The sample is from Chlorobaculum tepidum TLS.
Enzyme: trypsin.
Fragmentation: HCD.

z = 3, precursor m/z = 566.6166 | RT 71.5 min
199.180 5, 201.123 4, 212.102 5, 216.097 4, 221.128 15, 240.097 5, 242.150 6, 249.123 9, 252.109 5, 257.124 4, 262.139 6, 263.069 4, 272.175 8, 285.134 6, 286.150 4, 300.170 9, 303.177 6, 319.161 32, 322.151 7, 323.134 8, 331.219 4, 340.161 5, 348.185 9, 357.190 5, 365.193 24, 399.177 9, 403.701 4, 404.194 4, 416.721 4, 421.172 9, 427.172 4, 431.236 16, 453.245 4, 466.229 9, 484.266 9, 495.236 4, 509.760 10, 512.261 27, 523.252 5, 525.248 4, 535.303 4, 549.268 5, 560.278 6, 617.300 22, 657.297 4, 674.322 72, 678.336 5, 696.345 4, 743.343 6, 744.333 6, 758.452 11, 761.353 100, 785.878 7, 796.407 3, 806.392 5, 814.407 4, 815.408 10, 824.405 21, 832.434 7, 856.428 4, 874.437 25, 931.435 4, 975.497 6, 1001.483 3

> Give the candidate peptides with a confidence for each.
1. INHFPSQLSGGEQQR (very high)

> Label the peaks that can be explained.
LS internal 201.123 | SQ internal 216.097 | QL internal 242.150 | NH internal 252.109 | QQ internal 257.124 | HF internal 285.134 | y2-NH3 286.150 | y2 303.177 | b6-NH3++ 340.161 | b3 365.193 | NHF internal 399.177 | b7-H2O++ 403.701 | b7-NH3++ 404.194 | y3 431.236 | a4 484.266 | b4-NH3 495.236 | b4 512.261 | y4 560.278 | y5 617.300 | y6-NH3 657.297 | y6 674.322 | b6-H2O 678.336 | b6 696.345 | y7-H2O 743.343 | y7-NH3 744.333 | y7 761.353 | a7 796.407 | b7-H2O 806.392 | b7 824.405 | y8-H2O 856.428 | y8 874.437

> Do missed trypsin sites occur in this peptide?
None were missed.

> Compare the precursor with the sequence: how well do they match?
With a calculated m/z of 566.6167, the error comes to -0.1 ppm.

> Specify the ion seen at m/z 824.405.
That peak, m/z 824.405, is b7: the first 7 residues (INHFPSQ), charge 1+.